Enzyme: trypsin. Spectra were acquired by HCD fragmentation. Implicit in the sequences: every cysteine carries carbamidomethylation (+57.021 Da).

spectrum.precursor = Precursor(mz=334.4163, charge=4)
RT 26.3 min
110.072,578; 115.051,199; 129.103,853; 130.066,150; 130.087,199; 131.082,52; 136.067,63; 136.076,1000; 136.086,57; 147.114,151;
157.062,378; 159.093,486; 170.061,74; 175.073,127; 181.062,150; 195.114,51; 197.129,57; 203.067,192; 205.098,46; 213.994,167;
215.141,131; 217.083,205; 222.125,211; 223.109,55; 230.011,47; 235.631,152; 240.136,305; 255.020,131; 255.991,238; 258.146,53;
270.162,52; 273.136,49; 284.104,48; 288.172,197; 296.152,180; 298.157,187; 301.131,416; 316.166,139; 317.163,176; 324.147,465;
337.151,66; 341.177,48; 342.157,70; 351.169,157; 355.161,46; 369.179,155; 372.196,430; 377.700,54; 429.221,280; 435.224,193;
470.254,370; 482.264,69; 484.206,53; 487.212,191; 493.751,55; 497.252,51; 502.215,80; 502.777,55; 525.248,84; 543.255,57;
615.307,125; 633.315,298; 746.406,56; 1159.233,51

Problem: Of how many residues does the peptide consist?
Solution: 10 residues long.

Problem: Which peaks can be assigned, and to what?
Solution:
- 147.114: y1
- 470.254: y3
- 235.631: y3 2+
- 633.315: y4
- 317.163: y4 2+
- 746.406: y5
- 203.067: b2
- 129.103: y1-H2O
- 130.087: y1-NH3
- 316.166: y2-NH3
- 429.221: y6-H2O 2+
- 615.307: y9-H2O 2+
- 175.073: a2
- 487.212: internal YHW
- 502.215: internal DEKE
- 110.072: Imm-H
- 136.076: Imm-Y
- 159.093: Imm-W

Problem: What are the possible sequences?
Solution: SDEKEIYHWK
Reliability: 0.99

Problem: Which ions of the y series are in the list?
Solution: y1, y3, y4 and y5.

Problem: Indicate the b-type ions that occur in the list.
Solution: b2.

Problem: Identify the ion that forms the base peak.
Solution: Assignment for m/z 136.076: Imm-Y, i.e. the immonium ion of tyrosine.